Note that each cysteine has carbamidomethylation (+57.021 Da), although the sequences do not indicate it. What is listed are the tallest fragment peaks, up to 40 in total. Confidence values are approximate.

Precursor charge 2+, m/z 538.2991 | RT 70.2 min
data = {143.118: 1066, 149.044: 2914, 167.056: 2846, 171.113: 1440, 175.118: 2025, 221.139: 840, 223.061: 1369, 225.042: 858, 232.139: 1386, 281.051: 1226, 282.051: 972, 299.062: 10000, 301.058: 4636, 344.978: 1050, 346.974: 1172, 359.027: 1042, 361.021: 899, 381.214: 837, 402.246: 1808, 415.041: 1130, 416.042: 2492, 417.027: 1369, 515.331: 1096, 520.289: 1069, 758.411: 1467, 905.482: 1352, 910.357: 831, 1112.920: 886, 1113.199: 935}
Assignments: y1 175.118 | y2 232.139 | y4 402.246 | y5 515.331 | y7 758.411 | y8 905.482 | b2 171.113 | a2 143.118
Rank 1: GLFDQLGLGR
Probability correct: 99%
Modifications: none; Formula: C48H78N14O14; Calculated monoisotopic mass: 1074.5822 Da; Cleavages seen: 6 of 9; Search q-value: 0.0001; Stretches of unproven order: G1-L2, D4-Q5, G7-L8

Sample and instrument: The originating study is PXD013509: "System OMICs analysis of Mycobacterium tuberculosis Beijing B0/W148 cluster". Material from Mycobacterium tuberculosis was analysed. Proteogenomic and multi-omics characterisation of Mycobacterium tuberculosis strain RUS_B0, a representative of the Beijing B0/W148 cluster, compared with reference strain H37Rv. Label-free proteomics of cultured cells was combined with genome and RNA-seq data to find expression differences, correct gene start sites and identify new genes; the H37Rv proteome came from a separate dataset. The sample: material: cells; medium: Middlebrook 7H9 with OADC; extract: whole-cell lysate, in-gel trypsin digest. The sample was digested using trypsin. The spectra were recorded on Q Exactive.